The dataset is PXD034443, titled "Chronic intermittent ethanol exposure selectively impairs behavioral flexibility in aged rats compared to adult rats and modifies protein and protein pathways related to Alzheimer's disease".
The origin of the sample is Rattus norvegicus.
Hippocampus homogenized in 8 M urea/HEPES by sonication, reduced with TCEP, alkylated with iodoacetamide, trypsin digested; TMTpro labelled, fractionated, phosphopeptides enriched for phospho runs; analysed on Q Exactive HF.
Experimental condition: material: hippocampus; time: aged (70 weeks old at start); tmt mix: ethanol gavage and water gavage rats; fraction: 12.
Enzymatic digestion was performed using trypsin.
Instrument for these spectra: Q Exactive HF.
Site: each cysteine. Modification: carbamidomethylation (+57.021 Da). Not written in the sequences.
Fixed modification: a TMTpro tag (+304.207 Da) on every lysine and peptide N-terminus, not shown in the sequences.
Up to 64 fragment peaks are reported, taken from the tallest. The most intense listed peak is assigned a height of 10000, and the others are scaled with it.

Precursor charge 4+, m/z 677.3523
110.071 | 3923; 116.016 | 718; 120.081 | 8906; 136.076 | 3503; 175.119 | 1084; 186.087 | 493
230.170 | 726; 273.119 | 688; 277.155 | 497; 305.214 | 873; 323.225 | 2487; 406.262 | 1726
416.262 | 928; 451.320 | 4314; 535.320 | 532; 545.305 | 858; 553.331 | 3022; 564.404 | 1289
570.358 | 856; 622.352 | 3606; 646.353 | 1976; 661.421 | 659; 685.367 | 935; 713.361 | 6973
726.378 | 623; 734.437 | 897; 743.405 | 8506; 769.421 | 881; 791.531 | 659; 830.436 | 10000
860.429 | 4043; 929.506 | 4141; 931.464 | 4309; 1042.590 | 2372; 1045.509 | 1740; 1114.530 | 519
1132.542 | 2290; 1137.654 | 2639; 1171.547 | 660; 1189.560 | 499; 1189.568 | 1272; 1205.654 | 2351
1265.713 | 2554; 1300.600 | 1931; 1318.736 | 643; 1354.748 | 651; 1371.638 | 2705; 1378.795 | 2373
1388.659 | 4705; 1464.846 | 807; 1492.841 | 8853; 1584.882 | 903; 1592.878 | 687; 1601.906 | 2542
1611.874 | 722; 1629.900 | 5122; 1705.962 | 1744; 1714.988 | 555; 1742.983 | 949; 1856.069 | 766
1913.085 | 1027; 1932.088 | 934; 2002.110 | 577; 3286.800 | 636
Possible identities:
1) TFCFANSGQALYLVSPTEIQR (near certain)
Precursor error: -0.3 ppm; Explained intensity: 60%; Bonds covered: 18 of 20; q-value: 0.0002; Protein: Syntaxin-binding protein 5 (Stxbp5, Q9WU70); Location: 996-1016; Neutral mass: 2705.380 Da; Stretches of unproven order: Q9-A10, I19-Q20
Identified fragments: 120.081 = Imm-F; 136.076 = Imm-Y; 175.119 = y1; 186.087 = int(AN); 273.119 = int(ANS); 277.155 = int(LY); 305.214 = cleaved tag; 406.262 = b1; 416.262 = y3; 535.320 = b2-18; 545.305 = y4; 553.331 = b2; 646.353 = y5; 685.367 = a3; 713.361 = b3; 726.378 = y6-17; 743.405 = y6; 830.436 = y7; 860.429 = b4; 929.506 = y8; 931.464 = b5; 1042.590 = y9; 1045.509 = b6; 1114.530 = b7-18; 1132.542 = b7; 1171.547 = b8-18; 1189.560 = b8; 1205.654 = y10; 1300.600 = b9-17; 1318.736 = y11; 1371.638 = b10-17; 1388.659 = b10